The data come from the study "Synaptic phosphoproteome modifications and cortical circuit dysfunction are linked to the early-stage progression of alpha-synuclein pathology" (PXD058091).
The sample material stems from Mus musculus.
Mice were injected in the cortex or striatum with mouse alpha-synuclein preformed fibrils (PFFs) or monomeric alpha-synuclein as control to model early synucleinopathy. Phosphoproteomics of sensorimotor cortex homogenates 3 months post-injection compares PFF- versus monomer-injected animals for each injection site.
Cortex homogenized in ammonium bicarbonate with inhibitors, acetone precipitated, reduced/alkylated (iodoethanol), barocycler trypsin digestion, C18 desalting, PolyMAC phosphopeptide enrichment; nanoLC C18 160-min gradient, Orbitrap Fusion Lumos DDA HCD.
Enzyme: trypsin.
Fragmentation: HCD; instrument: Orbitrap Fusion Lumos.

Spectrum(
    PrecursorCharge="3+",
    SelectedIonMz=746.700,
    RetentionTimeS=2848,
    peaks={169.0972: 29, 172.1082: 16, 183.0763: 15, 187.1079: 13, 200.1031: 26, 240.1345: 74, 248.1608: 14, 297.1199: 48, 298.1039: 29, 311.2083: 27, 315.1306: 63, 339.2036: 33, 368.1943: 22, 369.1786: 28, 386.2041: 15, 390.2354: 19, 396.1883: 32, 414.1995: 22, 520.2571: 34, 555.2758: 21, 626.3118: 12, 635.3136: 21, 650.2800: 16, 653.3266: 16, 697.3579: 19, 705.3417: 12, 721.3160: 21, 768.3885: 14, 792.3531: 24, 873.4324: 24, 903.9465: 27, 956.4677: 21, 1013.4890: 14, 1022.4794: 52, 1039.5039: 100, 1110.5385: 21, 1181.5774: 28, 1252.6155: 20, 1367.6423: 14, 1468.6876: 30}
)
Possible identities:
1) QADVPAAVTDAAATT[-18.0106]PAAEDAATK | likely
2) QADVPAAVTDAAAT[-18.0106]TPAAEDAATK | long shot
Too few site-determining ions to place the modification firmly.
Protein match: Neuromodulin (Gap43, P06837)
Organism: Mus musculus
Ion assignments, taking the likeliest candidate: int(PA) 169.0972; a2 172.1082; b2-NH3 183.0763; y4-NH3^2 187.1079; b2 200.1031; int(PAA) 240.1345; y2 248.1608; b3-H2O 297.1199; b3-NH3 298.1039; b3 315.1306; int(VPAA) 339.2036; int(PAAE) 369.1786; a4 386.2041; y4 390.2354; b4-H2O 396.1883; b4 414.1995; y11-H2O^2 520.2571; int(PAAVTD) 555.2758; b7-H2O 635.3136; b7 653.3266; y7 705.3417; y9 873.4324; y20-H2O^2 903.9465; y10 956.4677; b11-NH3 1022.4794; b11 1039.5039; b12 1110.5385; b13 1181.5774; y14-H2O 1252.6155; y15-H2O 1367.6423; y16-H2O 1468.6876